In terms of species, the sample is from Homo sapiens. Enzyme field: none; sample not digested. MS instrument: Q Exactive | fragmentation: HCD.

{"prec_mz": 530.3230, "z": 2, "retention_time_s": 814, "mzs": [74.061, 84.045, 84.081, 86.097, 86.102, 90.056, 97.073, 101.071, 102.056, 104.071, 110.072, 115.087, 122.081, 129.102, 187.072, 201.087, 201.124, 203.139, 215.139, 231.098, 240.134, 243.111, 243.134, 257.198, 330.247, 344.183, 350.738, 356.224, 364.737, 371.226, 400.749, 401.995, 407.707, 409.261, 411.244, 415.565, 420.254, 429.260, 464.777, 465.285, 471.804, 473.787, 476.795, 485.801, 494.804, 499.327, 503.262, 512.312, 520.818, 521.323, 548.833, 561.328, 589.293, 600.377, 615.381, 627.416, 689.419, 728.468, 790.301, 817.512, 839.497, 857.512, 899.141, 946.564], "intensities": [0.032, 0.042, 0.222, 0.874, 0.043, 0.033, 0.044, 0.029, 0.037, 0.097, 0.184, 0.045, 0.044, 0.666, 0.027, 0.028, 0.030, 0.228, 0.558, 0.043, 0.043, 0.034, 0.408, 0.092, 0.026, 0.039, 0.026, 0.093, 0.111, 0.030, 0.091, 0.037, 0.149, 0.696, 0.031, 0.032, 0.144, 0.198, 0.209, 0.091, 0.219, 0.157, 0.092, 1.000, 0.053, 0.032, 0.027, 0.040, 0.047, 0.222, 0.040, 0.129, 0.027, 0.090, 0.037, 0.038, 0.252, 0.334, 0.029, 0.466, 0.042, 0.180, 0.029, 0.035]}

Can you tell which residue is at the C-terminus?
A = alanine.

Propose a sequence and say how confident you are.
- LEKKKTELA (prob. 99%)

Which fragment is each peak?
74.06: imm(T); 84.05: imm(E-H2O); 84.08: imm(K-NH3); 86.10: imm(L/I); 90.06: y1; 102.06: imm(E); 203.14: y2; 215.14: a2; 231.10: int TE; 243.13: b2; 257.20: int KK; 344.18: int TEL; 356.22: b6-NH3++; 364.74: b6++; 371.23: b3; 400.75: y7-NH3++; 409.26: y7++; 420.25: b7-H2O++; 429.26: b7++; 464.78: y8-H2O++; 473.79: y8++; 476.80: b8-H2O++; 485.80: b8++; 499.33: b4; 521.32: p-H2O++; 561.33: y5; 627.42: b5; 689.42: y6; 728.47: b6; 817.51: y7; 839.50: b7-H2O; 857.51: b7; 946.56: y8

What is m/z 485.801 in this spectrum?
You are looking at b8++ at m/z 485.801, which corresponds to the first 8 residues (LEKKKTEL), charge 2+.